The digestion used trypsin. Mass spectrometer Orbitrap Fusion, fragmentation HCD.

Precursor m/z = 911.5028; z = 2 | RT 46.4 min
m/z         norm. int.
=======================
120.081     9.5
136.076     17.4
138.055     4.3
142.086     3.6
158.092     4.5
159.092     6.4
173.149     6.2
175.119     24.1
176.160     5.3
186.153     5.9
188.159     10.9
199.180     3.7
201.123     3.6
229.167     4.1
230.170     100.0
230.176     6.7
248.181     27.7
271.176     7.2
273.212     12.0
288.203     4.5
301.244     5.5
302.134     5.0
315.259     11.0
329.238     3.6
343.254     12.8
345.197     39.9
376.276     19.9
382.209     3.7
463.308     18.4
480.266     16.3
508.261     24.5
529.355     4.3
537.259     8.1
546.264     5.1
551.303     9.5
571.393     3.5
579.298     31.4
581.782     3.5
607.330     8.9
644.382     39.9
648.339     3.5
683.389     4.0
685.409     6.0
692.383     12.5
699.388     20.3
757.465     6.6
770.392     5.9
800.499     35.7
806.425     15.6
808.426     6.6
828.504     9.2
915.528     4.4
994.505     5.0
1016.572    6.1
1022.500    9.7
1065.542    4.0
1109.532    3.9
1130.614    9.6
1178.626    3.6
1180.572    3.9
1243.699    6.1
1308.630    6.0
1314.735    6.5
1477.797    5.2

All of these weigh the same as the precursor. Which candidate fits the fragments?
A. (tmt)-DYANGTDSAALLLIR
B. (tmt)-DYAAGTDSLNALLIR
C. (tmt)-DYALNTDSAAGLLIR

(tmt)-DYALNTDSAAGLLIR, choice C. b and y ions matched in the spectrum: 9 for A, 9 for B and 19 for C.

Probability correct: 99%
Annotation:
y(1): 175.119
y(2): 288.203
y(5): 571.393
y(8): 800.499
y(9): 915.528
y(10): 1016.572
y(11): 1130.614
y(12): 1243.699
y(13): 1314.735
y(14): 1477.797
b(1): 345.197
b(2): 508.261
b(3): 579.298
b(4): 692.383
b(5): 806.425
b(7): 1022.500
b(8): 1109.532
b(9): 1180.572
b(11): 1308.630
y(1)-NH3: 158.092
y(2)-NH3: 271.176
a(2): 480.266
a(3): 551.303
a(7): 994.505
immonium Y: 136.076
whole tag: 230.170